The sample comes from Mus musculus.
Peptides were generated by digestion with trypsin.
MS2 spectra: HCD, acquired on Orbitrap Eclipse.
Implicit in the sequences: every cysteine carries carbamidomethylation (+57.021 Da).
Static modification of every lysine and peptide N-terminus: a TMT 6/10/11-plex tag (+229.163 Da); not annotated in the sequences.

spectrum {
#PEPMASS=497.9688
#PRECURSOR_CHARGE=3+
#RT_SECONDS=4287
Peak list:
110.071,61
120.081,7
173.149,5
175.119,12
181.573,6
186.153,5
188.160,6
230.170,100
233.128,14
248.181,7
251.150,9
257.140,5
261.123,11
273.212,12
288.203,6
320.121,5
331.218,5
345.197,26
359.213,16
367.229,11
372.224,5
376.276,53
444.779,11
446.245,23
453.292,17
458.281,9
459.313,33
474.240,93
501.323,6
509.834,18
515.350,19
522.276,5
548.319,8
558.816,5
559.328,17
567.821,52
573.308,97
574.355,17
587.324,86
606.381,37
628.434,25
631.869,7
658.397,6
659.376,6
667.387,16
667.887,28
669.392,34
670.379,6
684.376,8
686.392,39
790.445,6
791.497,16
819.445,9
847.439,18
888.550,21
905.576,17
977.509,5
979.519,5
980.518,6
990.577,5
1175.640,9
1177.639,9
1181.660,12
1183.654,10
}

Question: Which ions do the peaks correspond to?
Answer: 230.170 (intact tag), 474.240 (b2), 587.324 (b3), 376.276 (y1), 345.197 (b1), 628.434 (y3-NH3), 446.245 (a2), 888.550 (y5-NH3), 515.350 (y2-NH3), 509.834 (y6^2), 847.439 (b5), 559.328 (a3), 574.355 (y7^2), 905.576 (y5), 453.292 (y5^2), 791.497 (y4-NH3), 444.779 (y5-NH3^2), 819.445 (a5), 684.376 (b4), 501.323 (y6-NH3^2), 558.816 (b7^2)

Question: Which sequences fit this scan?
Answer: {"DEIPYLRK": 0.99}

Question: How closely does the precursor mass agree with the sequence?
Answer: Calculated m/z 497.9694 implies an error of -1.1 ppm.

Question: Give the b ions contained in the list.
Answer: b1, b2, b3, b4, b5 and b7.

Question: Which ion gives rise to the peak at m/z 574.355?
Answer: m/z 574.355 = y7^2; the last 7 residues (EIPYLRK), charge 2+.

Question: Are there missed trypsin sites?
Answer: Yes, 1: after R7.